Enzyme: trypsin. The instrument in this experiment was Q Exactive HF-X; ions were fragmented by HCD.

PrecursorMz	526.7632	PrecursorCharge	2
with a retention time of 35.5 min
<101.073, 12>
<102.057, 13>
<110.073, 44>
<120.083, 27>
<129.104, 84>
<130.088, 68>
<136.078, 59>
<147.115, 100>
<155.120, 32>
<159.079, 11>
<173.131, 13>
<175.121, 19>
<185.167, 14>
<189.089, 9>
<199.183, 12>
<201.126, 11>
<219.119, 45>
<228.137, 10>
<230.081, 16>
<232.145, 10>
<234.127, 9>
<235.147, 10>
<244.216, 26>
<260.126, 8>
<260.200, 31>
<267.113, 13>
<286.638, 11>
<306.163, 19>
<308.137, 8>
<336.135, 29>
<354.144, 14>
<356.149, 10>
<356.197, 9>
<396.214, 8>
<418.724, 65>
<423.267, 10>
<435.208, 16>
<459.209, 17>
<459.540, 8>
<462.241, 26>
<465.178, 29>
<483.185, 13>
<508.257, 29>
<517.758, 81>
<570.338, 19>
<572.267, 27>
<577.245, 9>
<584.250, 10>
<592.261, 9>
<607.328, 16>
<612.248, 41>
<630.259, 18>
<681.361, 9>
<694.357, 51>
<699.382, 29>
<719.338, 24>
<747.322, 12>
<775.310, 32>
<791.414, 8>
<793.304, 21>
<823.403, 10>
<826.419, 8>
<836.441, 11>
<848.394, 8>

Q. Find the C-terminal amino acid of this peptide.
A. Lysine, written K.

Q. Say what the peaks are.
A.
  102.057 a1
  110.073 H immonium
  120.083 F immonium
  129.104 y1-18
  130.088 y1-17
  136.078 Y immonium
  147.115 y1
  189.089 a2
  260.200 y2
  267.113 int. HE
  336.135 b3-18
  354.144 b3
  418.724 y6(2+)
  423.267 y3
  462.241 y7(2+)
  465.178 b4-18
  483.185 b4
  517.758 prec-18(2+)
  570.338 y4
  577.245 int. HEFY
  612.248 b5-18
  630.259 b5
  699.382 y5
  775.310 b6-18
  836.441 y6

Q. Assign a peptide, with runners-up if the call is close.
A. ESHEFYLK
How sure: 99%

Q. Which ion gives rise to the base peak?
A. The peak at m/z 147.115 comes from y1, that is, the last residue (K), charge 1+.